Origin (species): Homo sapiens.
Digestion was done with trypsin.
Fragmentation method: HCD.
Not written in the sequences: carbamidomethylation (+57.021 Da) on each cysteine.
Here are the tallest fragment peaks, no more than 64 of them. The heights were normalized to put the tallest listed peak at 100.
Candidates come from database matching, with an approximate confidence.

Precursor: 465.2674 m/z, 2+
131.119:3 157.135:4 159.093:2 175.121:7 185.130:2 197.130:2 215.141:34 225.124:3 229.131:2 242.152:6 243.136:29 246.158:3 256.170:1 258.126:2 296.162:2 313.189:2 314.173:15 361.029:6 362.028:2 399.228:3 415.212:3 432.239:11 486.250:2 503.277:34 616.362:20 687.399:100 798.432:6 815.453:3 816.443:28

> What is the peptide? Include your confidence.
#1 IQ(+0.98)AIAWAR	99%

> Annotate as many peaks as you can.
175.121 y1 | 246.158 y2 | 432.239 y3 | 503.277 y4 | 616.362 y5 | 687.399 y6 | 816.443 y7 | 243.136 b2 | 314.173 b3 | 229.131 y2-17 | 415.212 y3-17 | 486.250 y4-17 | 225.124 b2-18 | 296.162 b3-18 | 215.141 a2 | 157.135 int AI-28 | 185.130 int AI | 256.170 int AIA | 258.126 int AW | 159.093 Imm-W

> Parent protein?
CTP synthase 1 (CTPS1, P17812), residues 382 to 389.

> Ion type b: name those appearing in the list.
b2 and b3.

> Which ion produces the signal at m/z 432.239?
The ion y3 gives the peak at m/z 432.239; it corresponds to the last 3 residues (WAR), charge 1+.

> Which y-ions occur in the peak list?
y1, y2, y3, y4, y5, y6 and y7.